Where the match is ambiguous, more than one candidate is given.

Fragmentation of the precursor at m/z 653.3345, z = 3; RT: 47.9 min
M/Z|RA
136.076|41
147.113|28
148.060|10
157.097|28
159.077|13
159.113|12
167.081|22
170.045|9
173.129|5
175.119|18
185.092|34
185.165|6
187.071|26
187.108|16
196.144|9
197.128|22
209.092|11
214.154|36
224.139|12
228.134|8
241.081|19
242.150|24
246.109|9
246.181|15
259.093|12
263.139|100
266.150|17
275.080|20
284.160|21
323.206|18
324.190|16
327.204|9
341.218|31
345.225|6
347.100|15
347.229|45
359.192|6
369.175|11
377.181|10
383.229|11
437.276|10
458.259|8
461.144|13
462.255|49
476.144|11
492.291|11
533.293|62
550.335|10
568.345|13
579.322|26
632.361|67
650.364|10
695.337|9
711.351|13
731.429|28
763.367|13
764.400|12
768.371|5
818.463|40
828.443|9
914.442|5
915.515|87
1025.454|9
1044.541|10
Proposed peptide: QIVLNC(+57.02)GEEPSVVAN(+0.98)TVK (confidence 99%)
Elemental formula: C83H140N22O30S | Share of listed intensity explained: 71% | Backbone bonds with an ion: 13 of 17 | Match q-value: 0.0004 | Source protein: Chaperonin GroEL (groEL, P0A6F7) | Precursor neutral mass: 1956.982 Da
Fragment ions: y1+ at 147.113, int PS-CO at 157.097, int GE-CO at 159.077, int SV-CO at 159.113, int PS-H2O at 167.081, int PS at 185.092, int GE at 187.071, int SV at 187.108, a2+ at 214.154, b2-H2O+ at 224.139, int LN at 228.134, int EE-H2O at 241.081, b2+ at 242.150, y2+ at 246.181, int EE at 259.093, int PSV-H2O at 266.150, int NC(+57.02) at 275.080, int PSV at 284.160, b3-H2O+ at 323.206, b3-NH3+ at 324.190, int VLN at 327.204, b3+ at 341.218, int C(+57.02)GE at 347.100, y3+ at 347.229, int PSVV at 383.229, b4-NH3+ at 437.276, y9++ at 458.259, int NC(+57.02)GE at 461.144, y4+ at 462.255, int C(+57.02)GEE at 476.144, y5+ at 533.293, b5-H2O+ at 550.335, b5+ at 568.345, y6+ at 632.361, b6-NH3+ at 711.351, y7+ at 731.429, b7-NH3+ at 768.371, y8+ at 818.463, b8+ at 914.442, y9+ at 915.515

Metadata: Source organism: Escherichia coli. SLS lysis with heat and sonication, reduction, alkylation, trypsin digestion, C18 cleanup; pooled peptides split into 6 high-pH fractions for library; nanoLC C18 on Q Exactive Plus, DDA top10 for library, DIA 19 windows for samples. Sample conditions: run type: fraction series; material: cells; pool: peptides of all growth temperatures (37°C and 42°C); extract: high pH reversed-phase peptide fraction. Proteolytic enzyme: trypsin.